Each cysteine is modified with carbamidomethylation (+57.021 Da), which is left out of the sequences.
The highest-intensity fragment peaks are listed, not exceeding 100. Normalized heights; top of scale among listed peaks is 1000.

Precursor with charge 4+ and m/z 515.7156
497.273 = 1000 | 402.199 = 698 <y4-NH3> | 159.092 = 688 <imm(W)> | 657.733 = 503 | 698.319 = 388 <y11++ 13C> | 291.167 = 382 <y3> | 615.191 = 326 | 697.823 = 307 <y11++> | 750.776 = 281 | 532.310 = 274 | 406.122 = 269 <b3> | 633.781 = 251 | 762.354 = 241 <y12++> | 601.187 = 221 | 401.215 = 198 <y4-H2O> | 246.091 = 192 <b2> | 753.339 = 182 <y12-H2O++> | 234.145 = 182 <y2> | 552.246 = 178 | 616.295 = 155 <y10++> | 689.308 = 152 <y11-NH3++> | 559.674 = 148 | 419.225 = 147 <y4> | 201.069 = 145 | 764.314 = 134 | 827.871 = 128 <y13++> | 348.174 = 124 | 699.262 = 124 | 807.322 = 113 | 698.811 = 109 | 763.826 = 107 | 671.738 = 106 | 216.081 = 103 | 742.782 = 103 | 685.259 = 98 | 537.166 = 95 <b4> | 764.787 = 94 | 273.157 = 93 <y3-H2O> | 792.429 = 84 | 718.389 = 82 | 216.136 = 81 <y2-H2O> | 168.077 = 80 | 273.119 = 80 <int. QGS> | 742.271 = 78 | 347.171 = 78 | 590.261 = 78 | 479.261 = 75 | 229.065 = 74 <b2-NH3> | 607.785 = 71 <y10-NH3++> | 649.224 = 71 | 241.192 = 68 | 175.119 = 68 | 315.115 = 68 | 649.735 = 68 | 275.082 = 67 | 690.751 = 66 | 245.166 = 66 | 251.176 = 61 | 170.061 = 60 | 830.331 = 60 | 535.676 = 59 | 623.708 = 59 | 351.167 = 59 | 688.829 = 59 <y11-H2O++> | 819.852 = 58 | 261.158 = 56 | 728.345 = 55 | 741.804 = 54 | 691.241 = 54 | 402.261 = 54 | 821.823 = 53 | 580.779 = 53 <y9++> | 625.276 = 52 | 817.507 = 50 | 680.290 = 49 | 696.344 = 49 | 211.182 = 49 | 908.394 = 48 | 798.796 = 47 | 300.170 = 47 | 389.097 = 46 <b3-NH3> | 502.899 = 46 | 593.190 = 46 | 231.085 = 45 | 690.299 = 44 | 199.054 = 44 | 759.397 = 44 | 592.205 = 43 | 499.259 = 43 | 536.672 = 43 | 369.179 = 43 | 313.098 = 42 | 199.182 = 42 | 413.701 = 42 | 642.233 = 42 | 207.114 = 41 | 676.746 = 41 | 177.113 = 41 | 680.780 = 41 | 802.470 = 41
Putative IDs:
#1 MNCMEYAYQLW(kyn)M(ox)QGSK (confidence 85%)
Molecular formula: C87H130N22O28S4; Precursor mass error: +1.2 ppm; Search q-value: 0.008; Protein: 30K protein 4 (101747018, H9B437); Residues the ladder does not order: M1-N2, Y8-M12, S15-K16

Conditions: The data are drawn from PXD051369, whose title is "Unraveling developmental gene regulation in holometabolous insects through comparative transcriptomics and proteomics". organism=Bombyx mori. The sample: material: whole animal; time: egg, freshly laid (white); stage: egg. Proteins were proteolysed with trypsin. Spectra were recorded on Orbitrap Exploris 480 using HCD fragmentation.